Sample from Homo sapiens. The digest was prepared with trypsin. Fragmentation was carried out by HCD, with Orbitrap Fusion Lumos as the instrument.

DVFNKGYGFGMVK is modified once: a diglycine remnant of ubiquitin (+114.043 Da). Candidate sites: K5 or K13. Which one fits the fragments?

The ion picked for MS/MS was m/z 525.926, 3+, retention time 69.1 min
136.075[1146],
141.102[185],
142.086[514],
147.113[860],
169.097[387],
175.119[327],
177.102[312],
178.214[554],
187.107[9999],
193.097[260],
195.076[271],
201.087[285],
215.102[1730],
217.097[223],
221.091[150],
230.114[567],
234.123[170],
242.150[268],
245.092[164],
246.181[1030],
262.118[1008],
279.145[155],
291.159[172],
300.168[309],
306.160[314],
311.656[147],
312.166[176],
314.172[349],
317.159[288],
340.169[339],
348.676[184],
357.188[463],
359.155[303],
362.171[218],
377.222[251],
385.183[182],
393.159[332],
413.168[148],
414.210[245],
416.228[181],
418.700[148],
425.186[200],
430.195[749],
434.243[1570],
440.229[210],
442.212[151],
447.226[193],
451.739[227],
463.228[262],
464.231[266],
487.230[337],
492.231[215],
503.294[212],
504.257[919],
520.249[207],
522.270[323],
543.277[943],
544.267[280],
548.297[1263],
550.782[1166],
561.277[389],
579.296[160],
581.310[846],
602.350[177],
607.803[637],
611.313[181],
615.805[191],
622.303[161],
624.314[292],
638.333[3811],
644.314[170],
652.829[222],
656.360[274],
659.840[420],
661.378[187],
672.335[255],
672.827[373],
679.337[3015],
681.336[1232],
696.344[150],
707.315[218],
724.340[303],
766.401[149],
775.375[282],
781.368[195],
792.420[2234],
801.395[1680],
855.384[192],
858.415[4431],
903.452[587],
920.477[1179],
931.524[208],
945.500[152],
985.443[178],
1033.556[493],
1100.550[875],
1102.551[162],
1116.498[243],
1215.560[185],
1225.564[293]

DVFNK(gg)GYGFGMVK, modified at K5. There is a fit between y6 at 638.333, y7 at 801.395 and y8 at 858.415 and K5, and none between y6 at 638.333, y7 at 801.395 and y8 at 858.415 and K13.

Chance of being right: 0.99
Peak assignments: 136.075 [Y immonium], 147.113 [y1], 187.107 [a2], 193.097 [GY-CO internal], 215.102 [b2], 221.091 [GY internal], 234.123 [FN-CO internal], 246.181 [y2], 262.118 [FN internal], 291.159 [y5 2+], 300.168 [K(gg)G internal], 357.188 [NK(gg) internal], 362.171 [b3], 377.222 [y3], 393.159 [GFGM internal], 414.210 [NK(gg)G internal], 434.243 [y4], 463.228 [K(gg)GY internal], 504.257 [FNK(gg) internal], 520.249 [parent-NH3 3+], 550.782 [y9 2+], 561.277 [FNK(gg)G internal], 581.310 [y5], 607.803 [y10 2+], 638.333 [y6], 672.827 [y11-NH3 2+], 681.336 [y11 2+], 775.375 [b6], 801.395 [y7], 858.415 [y8], 1100.550 [y9]